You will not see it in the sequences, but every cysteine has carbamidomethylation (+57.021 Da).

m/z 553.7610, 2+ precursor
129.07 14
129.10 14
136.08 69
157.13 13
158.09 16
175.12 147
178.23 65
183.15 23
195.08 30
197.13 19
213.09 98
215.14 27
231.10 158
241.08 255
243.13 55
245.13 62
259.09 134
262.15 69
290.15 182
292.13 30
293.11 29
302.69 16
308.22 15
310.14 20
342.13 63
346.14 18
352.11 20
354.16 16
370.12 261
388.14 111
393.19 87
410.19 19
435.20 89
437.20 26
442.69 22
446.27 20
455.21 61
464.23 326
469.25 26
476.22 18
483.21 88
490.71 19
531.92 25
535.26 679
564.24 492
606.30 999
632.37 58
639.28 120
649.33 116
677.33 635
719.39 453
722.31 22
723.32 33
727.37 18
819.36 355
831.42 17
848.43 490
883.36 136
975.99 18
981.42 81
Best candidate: EEELAAAMSR, 99%
Modified residues: none
Precursor error: +0.1 ppm
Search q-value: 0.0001
Protein match: Myosin heavy chain, non-muscle isoform X1 (LOC113492215, A0A7E5VAS2)
Order not shown by the fragments: none
Matched peaks:
y1-NH3: 158.09
y1: 175.12
EL-CO internal: 215.14
a2: 231.10
b2-H2O: 241.08
EL internal: 243.13
y2-NH3: 245.13
b2: 259.09
y2: 262.15
b3-H2O: 370.12
b3: 388.14
y3: 393.19
y4: 464.23
b4-H2O: 483.21
y5: 535.26
y6: 606.30
y7: 719.39
y8: 848.43

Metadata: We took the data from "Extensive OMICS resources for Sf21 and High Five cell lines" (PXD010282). The study covers Spodoptera frugiperda and Trichoplusia ni. Experimental condition: strain: High Five; material: cells; extract: tryptic peptides, high pH reversed-phase prefractionated; method: MaxQuant Andromeda peak list, HCD FTMS. Digestion was done with trypsin. Multiply charged fragments may be listed at their singly charged m/z, since the data were charge-deconvoluted.